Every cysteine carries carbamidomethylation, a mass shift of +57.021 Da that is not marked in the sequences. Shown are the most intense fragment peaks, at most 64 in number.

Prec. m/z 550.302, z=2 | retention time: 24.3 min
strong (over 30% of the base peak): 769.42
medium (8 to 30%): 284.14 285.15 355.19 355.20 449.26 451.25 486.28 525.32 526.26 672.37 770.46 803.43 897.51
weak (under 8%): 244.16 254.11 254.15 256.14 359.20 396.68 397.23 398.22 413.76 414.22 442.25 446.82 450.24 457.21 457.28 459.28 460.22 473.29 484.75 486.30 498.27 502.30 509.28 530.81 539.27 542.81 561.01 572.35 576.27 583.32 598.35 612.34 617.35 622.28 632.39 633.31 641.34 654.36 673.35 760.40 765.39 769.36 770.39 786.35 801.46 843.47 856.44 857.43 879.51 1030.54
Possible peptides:
* AMKPWIQ(deam)PK [high]
PTMs: deamidation on Q7
Molecular formula: C52H82N12O12S
Matched intensity: 44%
Neutral mass: 1098.589 Da
Fragment ions: 244.16 -> y2 | 672.37 -> y5 | 769.42 -> y6 | 897.51 -> y7 | 449.26 -> y7²⁺ | 856.44 -> b7 | 355.19 -> b6-H2O²⁺ | 397.23 -> int PWI | 525.32 -> int KPWI | 526.26 -> int PWIQ(deam) | 857.43 -> b7 13C

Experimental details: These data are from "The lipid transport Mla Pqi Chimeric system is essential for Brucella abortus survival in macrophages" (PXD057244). Organism of origin: Brucella abortus. Experimental condition: material: cell lysate; extract: Strep-tag affinity pull-down of MpcA (MagStrep XT beads). Peptides were generated by digestion with trypsin. Instrument | timsTOF Pro.